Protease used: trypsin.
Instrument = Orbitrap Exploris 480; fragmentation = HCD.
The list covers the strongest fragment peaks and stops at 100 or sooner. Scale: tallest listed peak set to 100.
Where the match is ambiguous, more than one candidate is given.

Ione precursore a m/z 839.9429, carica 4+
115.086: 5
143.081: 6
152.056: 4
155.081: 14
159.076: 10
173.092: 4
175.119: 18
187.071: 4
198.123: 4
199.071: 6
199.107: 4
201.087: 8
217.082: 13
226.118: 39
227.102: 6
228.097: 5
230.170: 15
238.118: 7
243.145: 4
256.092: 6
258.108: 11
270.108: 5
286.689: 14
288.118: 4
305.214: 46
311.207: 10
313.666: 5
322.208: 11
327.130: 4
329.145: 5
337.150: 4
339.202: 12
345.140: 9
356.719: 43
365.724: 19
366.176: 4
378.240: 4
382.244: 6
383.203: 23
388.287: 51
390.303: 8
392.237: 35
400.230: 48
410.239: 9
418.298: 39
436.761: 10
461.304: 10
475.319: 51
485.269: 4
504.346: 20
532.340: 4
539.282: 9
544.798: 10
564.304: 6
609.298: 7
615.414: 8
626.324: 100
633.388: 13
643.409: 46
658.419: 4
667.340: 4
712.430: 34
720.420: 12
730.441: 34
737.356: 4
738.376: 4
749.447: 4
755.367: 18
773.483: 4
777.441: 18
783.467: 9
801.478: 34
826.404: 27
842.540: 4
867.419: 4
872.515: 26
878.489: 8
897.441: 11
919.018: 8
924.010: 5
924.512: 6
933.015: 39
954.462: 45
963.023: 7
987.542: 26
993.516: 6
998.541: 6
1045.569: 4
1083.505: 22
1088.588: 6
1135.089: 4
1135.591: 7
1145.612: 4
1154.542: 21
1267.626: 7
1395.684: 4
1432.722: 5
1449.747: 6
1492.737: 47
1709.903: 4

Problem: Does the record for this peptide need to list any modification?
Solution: Yes. Mods: a TMTpro tag on the N-terminus and a TMTpro tag on K14.

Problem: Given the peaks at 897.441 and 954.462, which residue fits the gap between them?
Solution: The gap equals 57.021 and corresponds to glycine (G), which has a residue mass of 57.021.

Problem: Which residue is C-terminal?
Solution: R, arginine.

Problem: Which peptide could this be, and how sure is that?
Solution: [TMTpro]-LGPASAADTGSEAK[TMTpro]PGALAEGAAEPEPQR
Certainty: 0.99
Lower-ranked matches: none close

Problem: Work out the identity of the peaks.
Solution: 175.119: y1 +R, 400.230: y3 +PQ, 626.324: y5 +PE, 313.666: y5++, 755.367: y6 +E, 826.404: y7 +A, 897.441: y8 +A, 954.462: y9 +G, 1083.505: y10 +E, 1154.542: y11 +A, 1267.626: y12 +L, 1395.684: y14 +GA, 1492.737: y15 +P, 963.023: y16++ +K[TMTpro], 998.541: y17++ +A, 1135.089: y20++ +GSE, 418.298: b1 +[TMTpro]-L, 475.319: b2 +G, 643.409: b4 +PA, 730.441: b5 +S, 801.478: b6 +A, 872.515: b7 +A, 987.542: b8 +D, 1088.588: b9 +T, 1145.612: b10 +G, 1432.722: b13 +SEA, 933.015: b14++ +K[TMTpro], 1045.569: b17++ +PGA, 383.203: y3-NH3, 609.298: y5-NH3, 737.356: y6-H2O, 712.430: b5-H2O, 783.467: b6-H2O, 924.010: b14-H2O++, 390.303: a1, 615.414: a4, 773.483: a6, 115.086: int. AA-CO, 143.081: int. AA, 155.081: int. GP, 159.076: int. AS, 173.092: int. EA-CO, 187.071: int. AD, 198.123: int. PQ-CO, 199.071: int. DT-H2O, 199.107: int. EP-CO, 201.087: int. EA, 217.082: int. DT, 226.118: int. PQ, 227.102: int. EP, 258.108: int. AAD, 270.108: int. ADT-H2O, 288.118: int. ADT, 329.145: int. AEGA, 339.202: int. PGAL, 345.140: int. SAAD, 410.239: int. PGALA, 504.346: int. AK[TMTpro], 539.282: int. PGALAE, 633.388: int. EAK[TMTpro], 658.419: int. AK[TMTpro]PG, 720.420: int. SEAK[TMTpro], 305.214: intact tag, 924.512: b14-H2O++ isotope, 1135.591: y20++ isotope

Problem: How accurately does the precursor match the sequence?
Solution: Calculated m/z 839.9449 implies an error of -2.4 ppm.

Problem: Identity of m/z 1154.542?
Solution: The peak at m/z 1154.542 is y11: the last 11 residues (AEGAAEPEPQR), charge 1+.

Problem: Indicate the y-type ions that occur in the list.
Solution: y1, y3, y5, y6, y7, y8, y9, y10, y11, y12, y14, y15, y16, y17 and y20.